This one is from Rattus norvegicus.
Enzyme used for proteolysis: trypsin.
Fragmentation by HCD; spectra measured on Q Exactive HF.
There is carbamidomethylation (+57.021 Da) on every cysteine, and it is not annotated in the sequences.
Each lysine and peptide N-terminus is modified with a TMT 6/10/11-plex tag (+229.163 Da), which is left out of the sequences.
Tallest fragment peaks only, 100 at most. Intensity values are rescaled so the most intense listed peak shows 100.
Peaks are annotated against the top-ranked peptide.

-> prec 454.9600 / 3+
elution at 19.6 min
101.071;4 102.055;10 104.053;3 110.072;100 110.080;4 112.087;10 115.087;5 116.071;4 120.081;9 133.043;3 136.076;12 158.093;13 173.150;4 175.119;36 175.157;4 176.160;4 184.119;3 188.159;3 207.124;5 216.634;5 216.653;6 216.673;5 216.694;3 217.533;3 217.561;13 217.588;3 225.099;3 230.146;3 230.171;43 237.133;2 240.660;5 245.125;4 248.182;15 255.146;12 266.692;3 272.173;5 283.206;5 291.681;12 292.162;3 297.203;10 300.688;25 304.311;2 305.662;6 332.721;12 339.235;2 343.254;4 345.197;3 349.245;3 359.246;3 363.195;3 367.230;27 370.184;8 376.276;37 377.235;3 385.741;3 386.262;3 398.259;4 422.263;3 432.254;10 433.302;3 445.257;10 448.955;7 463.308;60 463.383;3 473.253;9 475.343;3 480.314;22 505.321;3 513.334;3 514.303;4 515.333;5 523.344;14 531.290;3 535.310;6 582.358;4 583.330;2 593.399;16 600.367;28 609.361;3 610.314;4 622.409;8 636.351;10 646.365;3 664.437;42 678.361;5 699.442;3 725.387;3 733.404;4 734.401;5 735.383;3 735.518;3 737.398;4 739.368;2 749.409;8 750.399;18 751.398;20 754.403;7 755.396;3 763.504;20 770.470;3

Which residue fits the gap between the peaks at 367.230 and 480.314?
A difference of 113.084 is observed; it matches leucine or isoleucine (L/I), residue mass 113.084.

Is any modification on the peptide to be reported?
No modification to report.

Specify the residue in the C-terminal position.
That is lysine (K).

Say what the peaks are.
376.276 (y1 +K) | 463.308 (y2 +S) | 600.367 (y3 +H) | 300.688 (y3²⁺) | 699.442 (y4 +V) | 770.470 (y5 +A) | 385.741 (y5²⁺) | 367.230 (b1 +H) | 184.119 (b1²⁺) | 480.314 (b2 +L) | 240.660 (b2²⁺) | 593.399 (b3 +L) | 297.203 (b3²⁺) | 664.437 (b4 +A) | 332.721 (b4²⁺) | 763.504 (b5 +V) | 359.246 (y1-NH3) | 582.358 (y3-H2O) | 291.681 (y3-H2O²⁺) | 339.235 (a1) | 448.955 (parent-H2O³⁺) | 225.099 (internal-HS) | 237.133 (internal-VH) | 110.072 (imm. H) | 230.171 (whole tag)

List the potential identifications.
HLLAVHSK
Assignment confidence: firm

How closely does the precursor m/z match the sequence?
Theoretical m/z 454.9589; mass error +2.4 ppm.

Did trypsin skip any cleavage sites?
None.

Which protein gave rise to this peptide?
Zinc finger protein X-linked (Zfx, A0A096MJI1), residues 563 to 570; it is shared, with other genes numbering 4.